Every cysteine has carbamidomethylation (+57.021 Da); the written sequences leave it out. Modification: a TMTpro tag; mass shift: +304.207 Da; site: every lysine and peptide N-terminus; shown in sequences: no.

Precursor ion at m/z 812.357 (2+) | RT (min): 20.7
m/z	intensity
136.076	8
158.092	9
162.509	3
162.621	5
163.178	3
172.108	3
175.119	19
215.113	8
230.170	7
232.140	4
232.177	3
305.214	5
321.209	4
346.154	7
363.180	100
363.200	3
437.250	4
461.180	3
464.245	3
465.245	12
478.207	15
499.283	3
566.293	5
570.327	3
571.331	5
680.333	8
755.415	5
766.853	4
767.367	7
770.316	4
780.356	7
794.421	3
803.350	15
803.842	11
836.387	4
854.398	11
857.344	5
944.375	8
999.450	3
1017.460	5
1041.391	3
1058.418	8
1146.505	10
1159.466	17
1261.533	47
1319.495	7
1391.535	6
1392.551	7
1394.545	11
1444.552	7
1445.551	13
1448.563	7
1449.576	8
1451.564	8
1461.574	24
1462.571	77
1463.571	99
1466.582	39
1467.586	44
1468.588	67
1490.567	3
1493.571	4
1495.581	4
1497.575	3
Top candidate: CTNSSYEDMGR, probability 0.99
PTMs: only the fixed ones; Elemental formula: C58[13C]7H103N17[15N]2O25S2; Monoisotopic mass: 1622.6989 Da; Explained intensity: 42%; Species: Mus musculus; Measured neutral mass: 1622.699 Da
Matched peaks:
136.076	8	Y immonium
158.092	9	y(1)-NH3
162.509	3	n/a
162.621	5	n/a
163.178	3	n/a
172.108	3	n/a
175.119	19	y(1)
215.113	8	y(2)-NH3
230.170	7	n/a
232.140	4	y(2)
232.177	3	n/a
305.214	5	intact tag
321.209	4	n/a
346.154	7	y(3)-NH3
363.180	100	y(3)
363.200	3	n/a
437.250	4	a(1)
461.180	3	y(4)-NH3
464.245	3	n/a
465.245	12	b(1)
478.207	15	y(4)
499.283	3	n/a
566.293	5	b(2)
570.327	3	n/a
571.331	5	n/a
680.333	8	b(3)
755.415	5	n/a
766.853	4	n/a
767.367	7	b(4)
770.316	4	y(6)
780.356	7	n/a
794.421	3	n/a
803.350	15	precursor-H2O(2+)
803.842	11	precursor-NH3(2+)
836.387	4	b(5)-H2O
854.398	11	b(5)
857.344	5	y(7)
944.375	8	y(8)
999.450	3	b(6)-H2O
1017.460	5	b(6)
1041.391	3	y(9)-NH3
1058.418	8	y(9)
1146.505	10	b(7)
1159.466	17	y(10)
1261.533	47	b(8)
1319.495	7	n/a
1391.535	6	n/a
1392.551	7	n/a
1394.545	11	n/a
1444.552	7	n/a
1445.551	13	n/a
1448.563	7	n/a
1449.576	8	n/a
1451.564	8	n/a
1461.574	24	n/a
1462.571	77	n/a
1463.571	99	n/a
1466.582	39	n/a
1467.586	44	n/a
1468.588	67	n/a
1490.567	3	n/a
1493.571	4	n/a
1495.581	4	n/a
1497.575	3	n/a

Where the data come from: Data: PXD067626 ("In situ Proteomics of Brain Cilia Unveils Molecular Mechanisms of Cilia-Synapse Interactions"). Species: Mus musculus. Sample conditions: extract: streptavidin-enriched biotinylated proteins; fraction: fraction 2. Digestion: trypsin. Ions fragmented via HCD.